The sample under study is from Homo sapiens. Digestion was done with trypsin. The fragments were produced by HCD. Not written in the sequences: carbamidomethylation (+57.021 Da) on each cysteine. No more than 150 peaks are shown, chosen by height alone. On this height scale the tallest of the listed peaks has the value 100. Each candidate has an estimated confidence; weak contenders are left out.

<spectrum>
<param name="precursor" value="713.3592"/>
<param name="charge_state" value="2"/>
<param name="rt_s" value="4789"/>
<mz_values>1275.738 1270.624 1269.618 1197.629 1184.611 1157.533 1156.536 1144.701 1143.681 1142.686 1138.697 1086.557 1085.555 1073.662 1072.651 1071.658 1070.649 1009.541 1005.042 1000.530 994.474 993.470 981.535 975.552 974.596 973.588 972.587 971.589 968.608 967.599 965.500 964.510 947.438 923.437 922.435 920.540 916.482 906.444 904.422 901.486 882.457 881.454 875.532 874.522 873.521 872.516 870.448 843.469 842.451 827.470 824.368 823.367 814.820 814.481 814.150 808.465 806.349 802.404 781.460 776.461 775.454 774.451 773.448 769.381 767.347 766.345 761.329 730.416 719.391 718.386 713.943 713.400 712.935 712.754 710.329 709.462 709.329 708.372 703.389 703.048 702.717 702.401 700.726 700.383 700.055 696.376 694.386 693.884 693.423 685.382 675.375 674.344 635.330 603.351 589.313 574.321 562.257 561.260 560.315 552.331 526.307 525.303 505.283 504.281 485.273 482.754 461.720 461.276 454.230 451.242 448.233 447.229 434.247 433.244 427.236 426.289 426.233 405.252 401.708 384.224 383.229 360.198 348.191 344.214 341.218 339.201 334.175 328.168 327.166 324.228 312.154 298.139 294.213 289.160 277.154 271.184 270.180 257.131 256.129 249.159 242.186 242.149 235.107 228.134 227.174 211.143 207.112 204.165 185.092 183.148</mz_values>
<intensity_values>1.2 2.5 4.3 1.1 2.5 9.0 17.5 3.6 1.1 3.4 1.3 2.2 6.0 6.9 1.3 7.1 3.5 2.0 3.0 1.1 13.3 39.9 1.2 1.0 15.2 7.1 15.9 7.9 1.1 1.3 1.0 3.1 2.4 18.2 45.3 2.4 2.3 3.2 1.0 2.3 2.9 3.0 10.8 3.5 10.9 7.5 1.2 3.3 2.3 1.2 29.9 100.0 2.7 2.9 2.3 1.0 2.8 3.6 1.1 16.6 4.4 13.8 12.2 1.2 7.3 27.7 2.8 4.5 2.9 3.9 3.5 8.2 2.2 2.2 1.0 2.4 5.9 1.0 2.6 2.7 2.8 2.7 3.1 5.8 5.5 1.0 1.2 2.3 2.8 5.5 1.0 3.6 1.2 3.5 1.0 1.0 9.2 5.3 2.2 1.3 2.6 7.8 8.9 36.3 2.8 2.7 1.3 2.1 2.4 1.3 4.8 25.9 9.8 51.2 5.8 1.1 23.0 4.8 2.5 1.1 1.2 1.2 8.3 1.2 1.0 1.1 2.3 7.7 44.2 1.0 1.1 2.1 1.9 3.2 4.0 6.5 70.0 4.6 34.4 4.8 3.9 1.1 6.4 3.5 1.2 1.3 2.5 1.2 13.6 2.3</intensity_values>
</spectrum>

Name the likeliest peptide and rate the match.
[Carbamyl]-LLYAVGGFDGTNR, probability 99%

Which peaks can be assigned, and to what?
YA-CO internal (207.112) | AVG internal (228.134) | YA internal (235.107) | a2+ (242.186) | LY-CO internal (249.159) | b2+ (270.180) | b2+ isotope (271.184) | LY internal (277.154) | y2+ (289.160) | YAV internal (334.175) | LYA internal (348.191) | a3+ (405.252) | b3+ (433.244) | b3+ isotope (434.247) | y4+ (447.229) | y4+ isotope (448.233) | y9++ (461.720) | b4+ (504.281) | b4+ isotope (505.283) | y5+ (562.257) | b5+ (603.351) | y6+ (709.329) | y6+ isotope (710.329) | y7+ (766.345) | y7+ isotope (767.347) | y8+ (823.367) | y8+ isotope (824.368) | y9-H2O+ (904.422) | y9+ (922.435) | y9+ isotope (923.437) | y10+ (993.470) | y10+ isotope (994.474) | y11+ (1156.536) | y11+ isotope (1157.533) | y12+ (1269.618) | y12+ isotope (1270.624)